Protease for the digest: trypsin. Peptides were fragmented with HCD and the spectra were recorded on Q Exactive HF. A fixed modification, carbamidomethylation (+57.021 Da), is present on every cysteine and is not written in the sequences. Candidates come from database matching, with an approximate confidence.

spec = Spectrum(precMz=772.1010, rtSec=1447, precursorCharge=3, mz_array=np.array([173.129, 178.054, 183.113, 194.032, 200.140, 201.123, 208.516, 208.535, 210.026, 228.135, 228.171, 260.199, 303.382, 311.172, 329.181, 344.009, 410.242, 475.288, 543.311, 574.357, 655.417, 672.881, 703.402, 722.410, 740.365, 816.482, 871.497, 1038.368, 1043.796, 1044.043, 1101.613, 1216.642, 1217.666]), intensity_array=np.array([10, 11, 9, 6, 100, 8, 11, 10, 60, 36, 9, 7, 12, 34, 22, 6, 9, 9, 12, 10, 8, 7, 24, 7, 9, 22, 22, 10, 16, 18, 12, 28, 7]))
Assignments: [(260.199, "y2"), (475.288, "y4"), (574.357, "y5"), (703.402, "y6"), (816.482, "y7"), (1101.613, "y10"), (1216.642, "y11"), (672.881, "y12^2+"), (722.410, "y13^2+"), (228.135, "b2"), (329.181, "b3"), (655.417, "b6"), (871.497, "b8"), (311.172, "b3-H2O"), (410.242, "b4-H2O"), (200.140, "a2"), (173.129, "internal TV-CO"), (183.113, "internal TV-H2O"), (201.123, "internal TV"), (228.171, "internal VK")]
Suggested sequence: NITVKVTDVKDGDILEVTNIK
ID confidence: confident, 99%
Close rivals: nothing close
Mods: none
Formula: C101H176N26O35
Theoretical neutral mass: 2313.2791 Da
Precursor mass error: +0.9 ppm
Neutral mass: 2313.281 Da
Residues whose order the peaks leave open: N1-I2, V4-V6, T7-D8, G12-I14, T18-N19, I20-K21